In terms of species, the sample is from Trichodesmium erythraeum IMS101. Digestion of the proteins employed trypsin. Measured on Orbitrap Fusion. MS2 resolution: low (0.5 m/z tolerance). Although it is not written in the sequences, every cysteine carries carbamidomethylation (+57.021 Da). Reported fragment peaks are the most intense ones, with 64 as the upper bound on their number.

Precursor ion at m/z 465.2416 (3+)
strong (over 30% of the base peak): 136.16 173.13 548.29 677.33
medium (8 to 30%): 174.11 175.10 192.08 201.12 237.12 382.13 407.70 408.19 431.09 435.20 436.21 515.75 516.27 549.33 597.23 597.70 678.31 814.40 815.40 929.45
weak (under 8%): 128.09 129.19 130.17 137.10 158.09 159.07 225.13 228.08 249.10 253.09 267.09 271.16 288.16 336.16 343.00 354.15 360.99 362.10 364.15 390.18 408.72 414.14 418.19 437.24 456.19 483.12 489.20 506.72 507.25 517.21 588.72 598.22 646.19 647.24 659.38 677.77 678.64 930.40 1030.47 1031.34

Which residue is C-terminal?
R (arginine).

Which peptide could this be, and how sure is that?
SLYTDHEIFLR
Conf.: near certain, 99%

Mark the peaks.
imm(Y) (136.16) | a2 (173.13) | y1 (175.10) | b2 (201.12) | y2-NH3 (271.16) | y2 (288.16) | a3 (336.16) | b3 (364.15) | y6 2+ (407.70) | y3-NH3 (418.19) | y3 (435.20) | y3 isotope (436.21) | y8 2+ (515.75) | y4 (548.29) | y4 isotope (549.33) | y9 2+ (597.70) | y5-H2O (659.38) | y5 (677.33) | y6 (814.40) | y6 isotope (815.40) | y7 (929.45) | y7 isotope (930.40) | y8 (1030.47) | y8 isotope (1031.34)

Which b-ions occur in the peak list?
b2 and b3.

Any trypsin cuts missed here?
Count: 0.

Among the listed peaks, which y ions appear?
y1, y2, y3, y4, y5, y6, y7, y8 and y9.

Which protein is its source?
ATP-binding region, ATPase-like (Tery_4127, Q10X89), residues 24 to 34.